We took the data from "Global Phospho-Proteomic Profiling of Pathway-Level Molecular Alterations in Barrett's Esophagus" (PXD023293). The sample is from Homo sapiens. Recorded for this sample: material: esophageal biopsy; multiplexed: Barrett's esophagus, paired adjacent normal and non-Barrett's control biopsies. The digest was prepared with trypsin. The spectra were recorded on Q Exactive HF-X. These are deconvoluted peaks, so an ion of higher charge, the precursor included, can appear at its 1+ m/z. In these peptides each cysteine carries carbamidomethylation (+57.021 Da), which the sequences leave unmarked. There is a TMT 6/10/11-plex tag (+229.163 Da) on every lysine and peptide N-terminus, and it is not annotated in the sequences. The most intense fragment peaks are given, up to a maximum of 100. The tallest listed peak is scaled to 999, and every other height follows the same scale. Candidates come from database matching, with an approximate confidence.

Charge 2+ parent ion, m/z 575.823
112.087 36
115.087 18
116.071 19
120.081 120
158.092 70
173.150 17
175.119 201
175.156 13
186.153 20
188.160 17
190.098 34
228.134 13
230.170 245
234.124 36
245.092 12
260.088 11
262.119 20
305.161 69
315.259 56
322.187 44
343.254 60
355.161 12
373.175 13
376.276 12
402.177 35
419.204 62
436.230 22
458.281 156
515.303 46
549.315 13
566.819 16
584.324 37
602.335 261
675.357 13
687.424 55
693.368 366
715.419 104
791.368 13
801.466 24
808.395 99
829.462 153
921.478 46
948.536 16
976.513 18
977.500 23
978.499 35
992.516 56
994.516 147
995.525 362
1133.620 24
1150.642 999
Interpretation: LDGSINFR
Confidence in the match: high, 99%
Mods: only the fixed ones
Monoisotopic mass: 1149.6345 Da
Bond coverage: 7 of 7
Protein match: Collagen alpha-3(VI) chain (COL6A3, P12111)
Protein's organism: Homo sapiens
Neutral mass: 1149.631 Da
Cleavage: one end was not made by the enzyme
Explained peaks:
- 112.087: imm. R-NH3
- 120.081: imm. F
- 158.092: y1-NH3
- 175.119: y1
- 228.134: int. IN
- 230.170: intact tag
- 234.124: int. NF-CO
- 260.088: int. DGS
- 262.119: int. NF
- 305.161: y2-NH3
- 315.259: a1
- 322.187: y2
- 343.254: b1
- 419.204: y3-NH3
- 436.230: y3
- 458.281: b2
- 515.303: b3
- 549.315: y4
- 566.819: parent-H2O²⁺
- 584.324: b4-H2O
- 602.335: b4
- 675.357: y6-H2O
- 687.424: a5
- 693.368: y6
- 715.419: b5
- 791.368: y7-NH3
- 801.466: a6
- 808.395: y7
- 829.462: b6
- 1150.642: parent